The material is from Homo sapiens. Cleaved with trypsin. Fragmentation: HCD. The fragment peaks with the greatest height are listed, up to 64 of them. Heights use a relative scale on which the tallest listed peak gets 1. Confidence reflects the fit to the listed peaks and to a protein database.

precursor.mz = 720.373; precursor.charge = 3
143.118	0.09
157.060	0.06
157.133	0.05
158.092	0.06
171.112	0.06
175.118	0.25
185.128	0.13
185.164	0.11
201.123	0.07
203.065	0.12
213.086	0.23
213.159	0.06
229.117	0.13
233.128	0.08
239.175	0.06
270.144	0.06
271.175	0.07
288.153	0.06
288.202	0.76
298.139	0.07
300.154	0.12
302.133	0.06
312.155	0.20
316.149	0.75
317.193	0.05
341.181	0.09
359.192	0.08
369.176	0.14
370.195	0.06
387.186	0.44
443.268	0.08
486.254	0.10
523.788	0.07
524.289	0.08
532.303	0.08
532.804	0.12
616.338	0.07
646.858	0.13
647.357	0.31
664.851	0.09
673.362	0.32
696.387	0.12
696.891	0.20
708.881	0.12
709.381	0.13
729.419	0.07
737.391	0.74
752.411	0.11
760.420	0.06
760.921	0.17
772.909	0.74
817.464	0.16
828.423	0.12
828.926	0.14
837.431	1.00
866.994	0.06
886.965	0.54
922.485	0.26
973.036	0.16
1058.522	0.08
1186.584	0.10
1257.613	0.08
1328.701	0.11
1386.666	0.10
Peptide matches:
#1 SDLAVEAGAPYAERLAAGELR | very strong
Mods: none | Matched intensity: 71% | From protein: Immunoglobulin superfamily member 8 (IGSF8, Q969P0) | Location: 224-244 | Organism: Homo sapiens | Residues the ladder does not order: S1-D2, P10-E13, A16-E19
Peaks accounted for: 143.118 (internal AV-CO), 157.133 (internal LA-CO), 158.092 (y1-NH3), 171.112 (internal AV), 175.118 (y1), 185.128 (internal LA), 201.123 (internal DL-CO), 203.065 (b2), 229.117 (internal DL), 271.175 (y2-NH3), 288.153 (a3), 288.202 (y2), 298.139 (b3-H2O), 300.154 (internal DLA), 316.149 (b3), 359.192 (a4), 369.176 (b4-H2O), 387.186 (b4), 443.268 (y8^2), 486.254 (b5), 616.338 (y6), 664.851 (y12-NH3^2), 673.362 (y12^2), 708.881 (y13^2), 709.381 (y13^2 M+1), 729.419 (y7), 737.391 (y14^2), 772.909 (y15^2), 828.423 (y16-H2O^2), 828.926 (y16-H2O^2 M+1), 837.431 (y16^2), 886.965 (y17^2), 922.485 (y18^2), 1328.701 (y12-NH3)